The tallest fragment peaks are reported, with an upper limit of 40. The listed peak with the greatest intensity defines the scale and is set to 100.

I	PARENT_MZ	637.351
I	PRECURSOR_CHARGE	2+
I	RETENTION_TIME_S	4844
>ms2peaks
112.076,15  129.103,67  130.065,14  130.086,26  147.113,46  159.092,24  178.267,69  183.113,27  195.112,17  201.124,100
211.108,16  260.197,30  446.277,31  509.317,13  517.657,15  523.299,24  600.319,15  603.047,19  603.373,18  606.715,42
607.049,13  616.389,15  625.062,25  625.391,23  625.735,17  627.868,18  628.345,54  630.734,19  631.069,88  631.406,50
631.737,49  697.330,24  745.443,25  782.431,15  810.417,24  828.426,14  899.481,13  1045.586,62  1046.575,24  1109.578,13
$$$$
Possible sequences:
1) EVGDKWIWLK (prob. 0.99)
Mods: none
Elemental formula: C62H92N14O15
Monoisotopic mass: 1272.6867 Da
Bond coverage: 5 of 9
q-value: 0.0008
From protein: NADH dehydrogenase [ubiquinone] 1 alpha subcomplex subunit 10, mitochondrial (NDUFA10, O95299)
Location: 346-355
Organism: Homo sapiens
Assigned peaks: 201.124 [a2] | 129.103 [y1-H2O] | 1045.586 [y8] | 628.345 [precursor-H2O 2+] | 147.113 [y1] | 446.277 [y3] | 260.197 [y2] | 130.086 [y1-NH3] | 745.443 [y5] | 810.417 [b7-H2O] | 159.092 [imm. W] | 697.330 [b6-H2O] | 523.299 [y8 2+] | 211.108 [b2-H2O] | 828.426 [b7] | 1109.578 [b9-H2O]

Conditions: The sample comes from Homo sapiens. Sample conditions: clinical group: acute myeloid leukemia; extract: HLA-bound peptides (immunoprecipitation). The peptides were not produced by a protease digestion step. Fragmentation method: HCD.